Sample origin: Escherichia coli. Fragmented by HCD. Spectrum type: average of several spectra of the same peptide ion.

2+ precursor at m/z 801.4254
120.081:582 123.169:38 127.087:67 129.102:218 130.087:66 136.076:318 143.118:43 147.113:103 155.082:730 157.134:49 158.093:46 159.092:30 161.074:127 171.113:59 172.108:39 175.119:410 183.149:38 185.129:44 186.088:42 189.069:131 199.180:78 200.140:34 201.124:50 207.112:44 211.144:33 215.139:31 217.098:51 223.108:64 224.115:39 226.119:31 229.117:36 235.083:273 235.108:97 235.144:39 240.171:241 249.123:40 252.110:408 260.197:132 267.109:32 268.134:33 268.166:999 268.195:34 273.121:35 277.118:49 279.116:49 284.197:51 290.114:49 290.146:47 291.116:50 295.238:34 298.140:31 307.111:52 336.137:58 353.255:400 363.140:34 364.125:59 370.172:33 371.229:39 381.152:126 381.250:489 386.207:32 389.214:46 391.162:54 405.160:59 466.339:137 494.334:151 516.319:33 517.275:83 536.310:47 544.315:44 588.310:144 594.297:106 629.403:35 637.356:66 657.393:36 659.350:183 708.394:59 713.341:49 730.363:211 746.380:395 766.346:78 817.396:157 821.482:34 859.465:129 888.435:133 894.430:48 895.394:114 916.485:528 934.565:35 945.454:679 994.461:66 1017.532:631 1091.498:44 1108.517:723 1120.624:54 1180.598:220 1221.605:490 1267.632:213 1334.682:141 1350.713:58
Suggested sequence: PGIILYGASPSGQWR
Confidence in the match: 99%
Close rivals: nothing close
Mods: none
Calculated mass: 1600.8362 Da
Intensity explained: 49%
From protein: Alanine racemase, catabolic (dadX, P29012)
Residues: 208-222
Organism: Escherichia coli
Order not shown by the fragments: P1-G2, P10-W14
Explained peaks: {"268.166": "b3+", "155.082": "b2+", "1108.517": "y10+", "945.454": "y9+", "1221.605": "y11+", "381.250": "b4+", "175.119": "y1+", "353.255": "a4+", "136.076": "Y immonium", "240.171": "a3+", "730.363": "y6+", "817.396": "y7+", "494.334": "b5+", "1334.682": "y12+", "466.339": "a5+", "888.435": "y8+", "127.087": "a2+", "171.113": "int. GI", "284.197": "int. GII", "713.341": "y6-NH3+", "158.093": "y1-NH3+", "1091.498": "y10-NH3+", "143.118": "int. GI-CO", "186.088": "int. GQ", "657.393": "b6+", "629.403": "a6+", "273.121": "int. SGQ", "370.172": "int. PSGQ", "159.092": "W immonium"}